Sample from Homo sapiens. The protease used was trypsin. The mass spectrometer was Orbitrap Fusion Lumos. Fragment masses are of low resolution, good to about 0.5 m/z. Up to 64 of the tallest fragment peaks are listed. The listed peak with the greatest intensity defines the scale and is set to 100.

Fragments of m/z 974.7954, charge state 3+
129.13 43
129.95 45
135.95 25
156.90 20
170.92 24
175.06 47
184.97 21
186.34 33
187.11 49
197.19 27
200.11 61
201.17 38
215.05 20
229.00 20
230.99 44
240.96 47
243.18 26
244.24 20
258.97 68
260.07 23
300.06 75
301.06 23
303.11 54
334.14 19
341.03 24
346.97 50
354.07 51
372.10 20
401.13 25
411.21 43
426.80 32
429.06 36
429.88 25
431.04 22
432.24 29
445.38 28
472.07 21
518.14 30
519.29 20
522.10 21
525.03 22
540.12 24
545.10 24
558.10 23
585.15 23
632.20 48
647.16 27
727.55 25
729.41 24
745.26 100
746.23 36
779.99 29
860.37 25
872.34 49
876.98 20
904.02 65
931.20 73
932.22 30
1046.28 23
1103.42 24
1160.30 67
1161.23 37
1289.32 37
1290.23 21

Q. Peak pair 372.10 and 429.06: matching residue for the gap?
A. Here the gap is 56.96, a match for glycine (G) with its residue mass of 57.02.

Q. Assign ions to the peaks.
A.
| m/z | ion |
|---|---|
| 175.06 | y1 +R |
| 303.11 | y2 +K |
| 432.24 | y3 +E |
| 545.10 | y4 +I |
| 632.20 | y5 +S |
| 745.26 | y6 +L |
| 860.37 | y7 +D |
| 931.20 | y8 +A |
| 1046.28 | y9 +D |
| 1103.42 | y10 +G |
| 1160.30 | y11 +G |
| 1289.32 | y12 +E |
| 904.02 | y17++ |
| 258.97 | b2 +EE |
| 372.10 | b3 +L |
| 429.06 | b4 +G |
| 215.05 | b4++ |
| 558.10 | b5 +E |
| 156.90 | y1-H2O |
| 729.41 | y14-H2O++ |
| 240.96 | b2-H2O |
| 354.07 | b3-H2O |
| 540.12 | b5-H2O |
| 230.99 | a2 |
| 746.23 | y6 iso1 |
| 932.22 | y8 iso1 |
| 1161.23 | y11 iso1 |
| 1290.23 | y12 iso1 |

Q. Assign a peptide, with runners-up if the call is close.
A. EELGELFAQVPSM[+15.9949]GEEGGDADLSIEKR - confident, 99%